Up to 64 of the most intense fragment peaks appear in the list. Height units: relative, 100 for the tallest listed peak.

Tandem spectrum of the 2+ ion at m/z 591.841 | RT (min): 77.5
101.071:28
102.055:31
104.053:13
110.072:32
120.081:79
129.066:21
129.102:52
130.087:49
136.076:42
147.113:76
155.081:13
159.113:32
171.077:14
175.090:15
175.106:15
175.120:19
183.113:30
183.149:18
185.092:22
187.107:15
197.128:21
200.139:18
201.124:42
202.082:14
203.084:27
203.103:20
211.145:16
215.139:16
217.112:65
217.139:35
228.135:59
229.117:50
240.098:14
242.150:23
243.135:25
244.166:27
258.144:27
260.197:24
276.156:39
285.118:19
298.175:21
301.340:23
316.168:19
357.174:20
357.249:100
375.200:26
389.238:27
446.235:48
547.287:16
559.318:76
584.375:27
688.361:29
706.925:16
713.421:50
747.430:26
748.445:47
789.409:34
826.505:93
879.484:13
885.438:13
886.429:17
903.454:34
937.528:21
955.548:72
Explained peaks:
147.113,y1 +K
260.197,y2 +L
357.249,y3 +P
584.375,y5 +NL
713.421,y6 +E
826.505,y7 +L
955.548,y8 +E
129.066,b2 +GA
228.135,b3 +V
357.174,b4 +E
129.102,y1-H2O
130.087,y1-NH3
937.528,y8-H2O
101.071,a2
200.139,a3
102.055,immonium E
Proposed sequence: GAVELENLPLK
P(correct): 99%
PTMs: none
Chemical formula: C53H91N13O17
Calculated monoisotopic mass: 1181.6656 Da
Matched intensity: 36%
Bond coverage: 8 of 10
Protein's organism: Mus musculus
Measured neutral mass: 1181.667 Da
Stretches of unproven order: G1-A2, N7-L8

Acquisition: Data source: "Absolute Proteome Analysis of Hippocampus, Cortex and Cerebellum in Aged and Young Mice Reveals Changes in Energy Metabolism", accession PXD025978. The sample derives from Mus musculus. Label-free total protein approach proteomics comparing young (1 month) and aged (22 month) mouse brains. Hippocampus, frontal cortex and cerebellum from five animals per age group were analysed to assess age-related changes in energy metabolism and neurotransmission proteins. Sample conditions: strain: C57BL/10J; extract: SDS lysate, MED FASP LysC and trypsin digest. Proteins were cut into peptides with trypsin. Instrument: Q Exactive HF (fragmentation by HCD).